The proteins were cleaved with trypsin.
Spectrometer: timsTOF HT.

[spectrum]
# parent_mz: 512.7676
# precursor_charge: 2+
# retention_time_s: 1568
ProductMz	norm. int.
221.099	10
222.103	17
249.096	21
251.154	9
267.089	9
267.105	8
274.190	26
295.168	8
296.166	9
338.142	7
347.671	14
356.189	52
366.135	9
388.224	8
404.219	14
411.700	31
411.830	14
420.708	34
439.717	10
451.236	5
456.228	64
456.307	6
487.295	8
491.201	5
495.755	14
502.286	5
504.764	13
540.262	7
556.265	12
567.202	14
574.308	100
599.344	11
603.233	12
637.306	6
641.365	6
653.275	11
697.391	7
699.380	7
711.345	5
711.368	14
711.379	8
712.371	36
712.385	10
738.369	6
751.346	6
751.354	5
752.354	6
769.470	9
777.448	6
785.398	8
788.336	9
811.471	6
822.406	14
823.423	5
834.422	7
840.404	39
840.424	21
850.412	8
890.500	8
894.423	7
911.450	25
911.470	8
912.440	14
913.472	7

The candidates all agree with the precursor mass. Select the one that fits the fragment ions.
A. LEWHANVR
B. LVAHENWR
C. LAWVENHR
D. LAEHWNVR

D; LAEHWNVR. Matching the b and y ions to the spectrum gives 7 for A, 3 for B, 5 for C and 13 for D.

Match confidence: 99%
Fragment annotation: 274.19 y(2); 296.17 b(3)-H2O; 347.67 y(5)-NH3 2+; 356.19 y(5) 2+; 388.22 y(3); 411.70 y(6)-H2O 2+; 420.71 y(6) 2+; 451.24 b(4); 456.23 y(7) 2+; 574.31 y(4); 637.31 b(5); 711.37 y(5); 751.35 b(6); 822.41 y(6)-H2O; 840.40 y(6); 850.41 b(7); 894.42 y(7)-NH3; 911.45 y(7)